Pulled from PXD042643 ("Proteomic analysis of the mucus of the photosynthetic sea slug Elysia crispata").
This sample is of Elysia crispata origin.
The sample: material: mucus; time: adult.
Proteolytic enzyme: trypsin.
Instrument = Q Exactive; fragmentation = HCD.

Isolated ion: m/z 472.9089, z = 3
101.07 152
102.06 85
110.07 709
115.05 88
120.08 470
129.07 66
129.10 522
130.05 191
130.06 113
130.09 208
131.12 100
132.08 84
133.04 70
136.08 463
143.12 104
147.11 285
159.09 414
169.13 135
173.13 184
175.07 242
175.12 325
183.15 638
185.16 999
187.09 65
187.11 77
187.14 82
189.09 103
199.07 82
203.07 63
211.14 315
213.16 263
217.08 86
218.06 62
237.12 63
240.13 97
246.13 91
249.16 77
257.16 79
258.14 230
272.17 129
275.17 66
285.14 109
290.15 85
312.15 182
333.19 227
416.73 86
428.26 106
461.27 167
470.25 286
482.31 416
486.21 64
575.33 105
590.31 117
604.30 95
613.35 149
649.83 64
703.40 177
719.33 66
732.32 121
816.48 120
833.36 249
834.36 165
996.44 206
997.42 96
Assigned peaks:
imm Q	101.07
imm E	102.06
imm H	110.07
imm F	120.08
y1-18	129.10
y1-17	130.09
y1	147.11
a2	175.07
b2	203.07
y2-18	257.16
y2-17	258.14
y2	275.17
y4	461.27
internal SNFH	486.21
y5	590.31
y6	703.40
y7	816.48
Hits:
- DSNFHLLESVQK (near certain, 99%)
Elemental formula: C62H97N17O21; Theoretical neutral mass: 1415.7045 Da; Matched intensity: 31%; Bond coverage: 7 of 11; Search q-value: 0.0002; Protein: Glutamate dehydrogenase (RRG08_064571, A0AAE1ECK6); Protein's organism: Elysia crispata; Measured neutral mass: 1415.705 Da; Order not fixed by the main ion series: D1-S2, N3-H5, S9-V10